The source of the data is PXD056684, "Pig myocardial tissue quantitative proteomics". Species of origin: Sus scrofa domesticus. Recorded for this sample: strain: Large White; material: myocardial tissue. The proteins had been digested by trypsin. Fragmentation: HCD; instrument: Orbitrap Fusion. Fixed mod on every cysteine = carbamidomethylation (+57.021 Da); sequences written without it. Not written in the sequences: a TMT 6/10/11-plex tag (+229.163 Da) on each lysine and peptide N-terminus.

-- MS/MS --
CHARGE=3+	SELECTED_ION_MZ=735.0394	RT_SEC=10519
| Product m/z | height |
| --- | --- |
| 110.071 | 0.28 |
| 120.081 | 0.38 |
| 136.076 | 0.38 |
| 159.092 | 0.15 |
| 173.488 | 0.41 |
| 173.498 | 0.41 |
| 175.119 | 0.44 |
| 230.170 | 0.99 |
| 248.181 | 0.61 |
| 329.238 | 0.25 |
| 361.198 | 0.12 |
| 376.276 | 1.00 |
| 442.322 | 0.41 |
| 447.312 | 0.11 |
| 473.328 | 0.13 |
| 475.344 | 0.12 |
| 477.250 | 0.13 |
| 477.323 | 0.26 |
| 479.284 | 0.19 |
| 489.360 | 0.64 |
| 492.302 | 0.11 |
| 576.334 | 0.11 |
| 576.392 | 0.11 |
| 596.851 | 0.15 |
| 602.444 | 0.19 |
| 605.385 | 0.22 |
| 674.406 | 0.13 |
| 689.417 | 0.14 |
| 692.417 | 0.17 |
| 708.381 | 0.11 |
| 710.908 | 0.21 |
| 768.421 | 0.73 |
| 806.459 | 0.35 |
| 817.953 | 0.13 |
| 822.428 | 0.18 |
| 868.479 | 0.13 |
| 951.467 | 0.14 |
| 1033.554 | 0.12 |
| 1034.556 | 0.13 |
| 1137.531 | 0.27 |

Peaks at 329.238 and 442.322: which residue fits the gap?
The interval measures 113.084 and matches leucine or isoleucine (L/I), residue mass 113.084.

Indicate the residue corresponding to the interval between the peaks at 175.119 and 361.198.
The residue mass of tryptophan (W) is 186.079, which matches the gap of 186.079.

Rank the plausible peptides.
VLYSNM[Oxidation]LGEENAYLWR (99%)

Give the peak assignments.
* 136.08 = imm(Y)
* 159.09 = imm(W)
* 175.12 = y1
* 230.17 = cleaved tag
* 329.24 = b1
* 361.20 = y2
* 442.32 = b2
* 605.39 = b3
* 674.41 = b4-H2O
* 692.42 = b4
* 708.38 = y5
* 806.46 = b5
* 822.43 = y6
* 951.47 = y7
* 1137.53 = y9